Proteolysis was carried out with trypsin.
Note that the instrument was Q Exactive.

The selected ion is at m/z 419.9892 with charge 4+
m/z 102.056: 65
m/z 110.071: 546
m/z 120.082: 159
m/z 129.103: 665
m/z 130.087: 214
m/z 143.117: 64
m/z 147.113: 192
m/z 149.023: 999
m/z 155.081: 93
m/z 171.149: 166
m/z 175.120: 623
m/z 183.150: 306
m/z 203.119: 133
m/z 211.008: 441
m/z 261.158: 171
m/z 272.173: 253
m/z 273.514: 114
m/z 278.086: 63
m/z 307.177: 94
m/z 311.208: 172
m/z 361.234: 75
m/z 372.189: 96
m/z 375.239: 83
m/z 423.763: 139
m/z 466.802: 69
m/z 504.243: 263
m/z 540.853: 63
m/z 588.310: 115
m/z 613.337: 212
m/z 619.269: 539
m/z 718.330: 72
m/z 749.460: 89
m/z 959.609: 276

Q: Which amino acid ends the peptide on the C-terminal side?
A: It is lysine (K).

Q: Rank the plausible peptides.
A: HKIEKLPLVDDQNK (99%)

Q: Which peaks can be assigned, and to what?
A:
102.056 → imm E
110.071 → imm H
129.103 → y1-18
130.087 → y1-17
147.113 → y1
261.158 → y2
361.234 → b3-18
372.189 → y3-17
375.239 → b6^2
423.763 → b7^2
504.243 → y4
619.269 → y5
718.330 → y6
749.460 → b6
959.609 → b8

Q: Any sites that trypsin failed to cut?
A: The count is 2, after K2 and K5.